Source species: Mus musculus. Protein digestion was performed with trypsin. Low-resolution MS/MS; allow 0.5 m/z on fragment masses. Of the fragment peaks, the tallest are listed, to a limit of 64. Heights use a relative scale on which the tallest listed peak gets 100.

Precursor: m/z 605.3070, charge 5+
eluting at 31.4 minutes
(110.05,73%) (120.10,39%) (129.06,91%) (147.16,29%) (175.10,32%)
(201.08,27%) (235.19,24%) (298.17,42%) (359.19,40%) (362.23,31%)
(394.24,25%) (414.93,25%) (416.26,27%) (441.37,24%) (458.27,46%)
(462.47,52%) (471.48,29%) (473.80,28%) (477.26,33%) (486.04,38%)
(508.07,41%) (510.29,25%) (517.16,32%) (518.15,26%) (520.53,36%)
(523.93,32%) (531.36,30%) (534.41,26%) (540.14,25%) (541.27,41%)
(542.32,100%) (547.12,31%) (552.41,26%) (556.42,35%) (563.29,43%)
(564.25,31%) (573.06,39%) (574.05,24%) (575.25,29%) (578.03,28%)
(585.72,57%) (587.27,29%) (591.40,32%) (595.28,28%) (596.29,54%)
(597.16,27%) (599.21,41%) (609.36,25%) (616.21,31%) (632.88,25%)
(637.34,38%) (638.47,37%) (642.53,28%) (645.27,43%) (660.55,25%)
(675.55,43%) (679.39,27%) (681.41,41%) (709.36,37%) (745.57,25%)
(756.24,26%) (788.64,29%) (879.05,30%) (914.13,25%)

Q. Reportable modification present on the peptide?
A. No.

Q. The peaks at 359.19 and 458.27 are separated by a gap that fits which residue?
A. They sit 99.08 apart, and that matches valine (V) (residue mass 99.07).

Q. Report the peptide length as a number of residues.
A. The peptide has 28 residues.

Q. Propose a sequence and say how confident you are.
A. GDKDFPPAAAQVAHQKPHASMDKHVSPR, 0.99

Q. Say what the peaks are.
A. 110.05 immonium H; 458.27 y4; 563.29 b5; 359.19 y3; 120.10 immonium F; 175.10 y1; 587.27 b17^3; 788.64 y22^3; 595.28 y5; 416.26 b4; 756.24 y21^3; 745.57 y13^2; 540.14 y14^3; 609.36 y16^3; 414.93 b8^2; 632.88 y11^2 or b18^3

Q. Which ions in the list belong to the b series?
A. b4, b5, b8 and b17.

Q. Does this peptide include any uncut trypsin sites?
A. Missed after K3 and K23; count 2.

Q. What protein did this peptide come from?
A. Death-associated protein 1 (Dap, Q91XC8), residues 66 to 93.

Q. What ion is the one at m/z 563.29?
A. The ion observed at m/z 563.29 is b5. It represents the first 5 residues (GDKDF), charge 1+.